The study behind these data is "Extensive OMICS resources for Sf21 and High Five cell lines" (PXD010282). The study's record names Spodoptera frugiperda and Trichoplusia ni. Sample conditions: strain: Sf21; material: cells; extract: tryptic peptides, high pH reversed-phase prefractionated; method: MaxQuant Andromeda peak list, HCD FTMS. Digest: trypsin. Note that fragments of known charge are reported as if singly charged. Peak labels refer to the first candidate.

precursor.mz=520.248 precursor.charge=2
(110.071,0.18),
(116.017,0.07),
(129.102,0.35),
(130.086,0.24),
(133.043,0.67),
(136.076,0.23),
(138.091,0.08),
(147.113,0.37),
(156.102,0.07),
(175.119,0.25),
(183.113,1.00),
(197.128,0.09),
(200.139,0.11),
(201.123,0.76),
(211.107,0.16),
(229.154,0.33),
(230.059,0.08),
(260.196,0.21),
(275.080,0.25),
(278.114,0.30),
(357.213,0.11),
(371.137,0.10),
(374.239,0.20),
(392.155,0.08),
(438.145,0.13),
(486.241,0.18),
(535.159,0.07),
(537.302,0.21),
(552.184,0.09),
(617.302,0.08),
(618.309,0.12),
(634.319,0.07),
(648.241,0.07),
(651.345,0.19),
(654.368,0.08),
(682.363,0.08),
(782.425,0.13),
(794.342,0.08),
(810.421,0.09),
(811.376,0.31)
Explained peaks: 129.10 y1-H2O | 130.09 y1-NH3 | 133.04 C(cam) immonium | 136.08 Y immonium | 147.11 y1 | 201.12 a2 | 211.11 b2-H2O | 260.20 y2 | 275.08 C[+57.0215]N internal | 278.11 NY internal | 357.21 y3-NH3 | 371.14 b3-H2O | 374.24 y3 | 392.16 NYN internal | 438.15 C[+57.0215]NY internal | 537.30 y4 | 552.18 C[+57.0215]NYN internal | 634.32 y5-NH3 | 648.24 b5-H2O | 651.35 y5 | 794.34 y6-NH3 | 811.38 y6
Peptide: EVC[+57.0215]NYNLK (0.99)
Mods: carbamidomethylation on C3 | Formula: C44H70N12O15S | Explained intensity: 63% | Bonds covered: 6 of 7 | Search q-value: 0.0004 | Residues whose order the peaks leave open: E1-V2